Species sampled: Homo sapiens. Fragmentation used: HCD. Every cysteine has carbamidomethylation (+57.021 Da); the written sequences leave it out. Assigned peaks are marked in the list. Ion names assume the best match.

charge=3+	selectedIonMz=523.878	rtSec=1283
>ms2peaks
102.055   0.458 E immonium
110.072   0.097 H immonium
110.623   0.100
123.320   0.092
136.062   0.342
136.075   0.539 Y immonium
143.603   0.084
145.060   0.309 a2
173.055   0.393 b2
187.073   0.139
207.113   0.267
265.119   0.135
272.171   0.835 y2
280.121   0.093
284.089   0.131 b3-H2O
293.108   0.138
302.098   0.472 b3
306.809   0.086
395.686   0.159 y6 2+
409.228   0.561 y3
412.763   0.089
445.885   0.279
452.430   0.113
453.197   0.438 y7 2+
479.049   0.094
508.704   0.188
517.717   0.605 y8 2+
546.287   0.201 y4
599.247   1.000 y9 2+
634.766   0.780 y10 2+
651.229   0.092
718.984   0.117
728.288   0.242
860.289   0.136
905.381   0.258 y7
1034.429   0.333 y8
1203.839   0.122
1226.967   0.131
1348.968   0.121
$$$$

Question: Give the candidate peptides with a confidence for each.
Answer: N(+0.98)GEAYEDDEHHPR - secure

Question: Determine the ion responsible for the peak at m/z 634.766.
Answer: m/z 634.766 represents y10 2+, namely the last 10 residues (AYEDDEHHPR), charge 2+.

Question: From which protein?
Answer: DnaJ homolog subfamily A member 1 (DNAJA1, P31689), residues 377 to 389.

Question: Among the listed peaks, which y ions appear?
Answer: y2, y3, y4, y6, y7, y8, y9 and y10.

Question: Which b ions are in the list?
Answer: b2 and b3.